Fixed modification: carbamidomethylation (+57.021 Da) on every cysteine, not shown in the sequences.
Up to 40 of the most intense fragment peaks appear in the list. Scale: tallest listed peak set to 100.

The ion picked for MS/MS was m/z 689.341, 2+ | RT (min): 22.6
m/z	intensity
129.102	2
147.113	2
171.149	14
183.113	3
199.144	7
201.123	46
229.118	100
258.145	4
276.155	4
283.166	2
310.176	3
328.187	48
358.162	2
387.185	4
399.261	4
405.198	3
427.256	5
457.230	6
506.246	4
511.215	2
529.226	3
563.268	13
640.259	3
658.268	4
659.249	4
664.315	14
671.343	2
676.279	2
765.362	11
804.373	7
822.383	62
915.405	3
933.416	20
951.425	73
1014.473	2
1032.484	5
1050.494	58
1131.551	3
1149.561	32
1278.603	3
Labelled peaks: 147.113 = y1, 276.155 = y2, 405.198 = y3, 506.246 = y4, 563.268 = y5, 664.315 = y6, 765.362 = y7, 822.383 = y8, 951.425 = y9, 1050.494 = y10, 1149.561 = y11, 1278.603 = y12, 229.118 = b2, 328.187 = b3, 427.256 = b4, 129.102 = y1-18, 258.145 = y2-18, 387.185 = y3-18, 804.373 = y8-18, 933.416 = y9-18, 1032.484 = y10-18, 1131.551 = y11-18, 310.176 = b3-18, 201.123 = a2, 399.261 = a4, 171.149 = internal VV-28, 199.144 = internal VV, 457.230 = internal EVVE
Peptide candidates: {"VEVVEGTTGTEEK": 0.99}
Calculated monoisotopic mass: 1376.6671 Da
Intensity explained: 94%
Bond coverage: 12 of 12
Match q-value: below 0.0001
Protein: Dehydrin (KIW84_050139, A0A9D5AE83)
Residues: 122-134
Taxon: Pisum sativum
Precursor neutral mass: 1376.667 Da
Order not shown by the fragments: none

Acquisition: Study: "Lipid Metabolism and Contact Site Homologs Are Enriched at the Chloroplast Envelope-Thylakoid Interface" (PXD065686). The sample was obtained from Lathyrus oleraceus. Proteins were cut into peptides with trypsin. Source instrument: Orbitrap Eclipse.